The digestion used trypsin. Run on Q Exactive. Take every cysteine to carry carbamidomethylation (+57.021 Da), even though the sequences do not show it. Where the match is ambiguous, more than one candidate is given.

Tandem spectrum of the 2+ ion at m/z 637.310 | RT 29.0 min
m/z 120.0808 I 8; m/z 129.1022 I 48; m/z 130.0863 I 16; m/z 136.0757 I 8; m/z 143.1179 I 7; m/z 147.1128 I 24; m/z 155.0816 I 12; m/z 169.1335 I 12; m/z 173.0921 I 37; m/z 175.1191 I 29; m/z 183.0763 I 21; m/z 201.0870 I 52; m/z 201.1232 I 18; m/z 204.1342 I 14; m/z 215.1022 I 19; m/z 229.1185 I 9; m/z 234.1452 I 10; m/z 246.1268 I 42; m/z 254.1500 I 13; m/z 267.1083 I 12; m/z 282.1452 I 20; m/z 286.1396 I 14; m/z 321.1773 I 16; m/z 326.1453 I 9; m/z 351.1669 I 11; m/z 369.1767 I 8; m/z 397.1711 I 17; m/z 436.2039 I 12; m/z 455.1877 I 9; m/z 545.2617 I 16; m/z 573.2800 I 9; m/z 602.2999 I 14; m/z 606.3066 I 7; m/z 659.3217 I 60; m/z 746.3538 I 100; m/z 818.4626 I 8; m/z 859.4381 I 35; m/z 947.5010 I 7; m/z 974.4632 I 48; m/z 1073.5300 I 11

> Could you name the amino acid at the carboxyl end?
R, arginine.

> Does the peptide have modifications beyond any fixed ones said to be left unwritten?
Negative.

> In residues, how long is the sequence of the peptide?
It has 12 residues.

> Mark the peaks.
175.1191 y1 +R, 602.2999 y5, 659.3217 y6 +G, 746.3538 y7 +S, 859.4381 y8 +L, 974.4632 y9 +D, 1073.5300 y10 +V, 201.0870 b2 +EA, 183.0763 b2-H2O, 282.1452 b3-H2O, 397.1711 b4-H2O, 173.0921 a2, 201.1232 int(LS), 215.1022 int(VD), 229.1185 int(DL), 286.1396 int(AVD)

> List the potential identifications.
EAVDLSGGQNQR 0.99
Likely co-fragmented peptide: TSHEVLAVDSSK (2+, m/z 636.82): 147.1128 y1, 234.1452 y2, 321.1773 y3, 326.1453 b3, 436.2039 y4, 455.1877 b4, 606.3066 y6, 818.4626 y8, 947.5010 y9